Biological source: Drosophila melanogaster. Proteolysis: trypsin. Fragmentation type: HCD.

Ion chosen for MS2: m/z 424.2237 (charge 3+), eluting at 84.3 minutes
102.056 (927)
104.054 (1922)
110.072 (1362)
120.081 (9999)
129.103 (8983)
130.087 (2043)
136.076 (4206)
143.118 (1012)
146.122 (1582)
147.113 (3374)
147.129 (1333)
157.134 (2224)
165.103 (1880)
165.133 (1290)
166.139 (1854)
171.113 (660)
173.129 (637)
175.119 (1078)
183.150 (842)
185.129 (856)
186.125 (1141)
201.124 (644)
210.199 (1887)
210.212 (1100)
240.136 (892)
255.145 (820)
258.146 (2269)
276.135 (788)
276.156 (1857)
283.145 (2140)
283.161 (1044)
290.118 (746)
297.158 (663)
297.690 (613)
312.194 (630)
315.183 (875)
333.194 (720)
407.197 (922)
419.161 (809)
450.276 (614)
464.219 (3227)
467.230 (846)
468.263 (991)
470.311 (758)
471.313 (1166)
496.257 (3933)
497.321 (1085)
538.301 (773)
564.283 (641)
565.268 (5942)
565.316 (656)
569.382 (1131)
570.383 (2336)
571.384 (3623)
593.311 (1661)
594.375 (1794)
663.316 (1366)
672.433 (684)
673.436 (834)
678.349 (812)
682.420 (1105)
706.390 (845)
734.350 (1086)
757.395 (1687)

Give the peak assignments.
Imm-E at 102.056 | Imm-M at 104.054 | Imm-F at 120.081 | y1-H2O at 129.103 | y1-NH3 at 130.087 | Imm-Y at 136.076 | y1 at 147.113 | b2 at 186.125 | y2-H2O at 258.146 | y2 at 276.156 | int(TGM) at 290.118 | b5(2+) at 297.158 | int(PLT) at 312.194 | b3-H2O at 315.183 | b3 at 333.194 | y3 at 407.197 | int(TGME) at 419.161 | y4 at 464.219 | a4 at 468.263 | b4 at 496.257 | y5 at 565.268 | a5 at 565.316 | b5 at 593.311 | y6 at 678.349 | b6 at 706.390 | y7-H2O at 757.395

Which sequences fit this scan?
GKFYPLTGMEK, probability 99%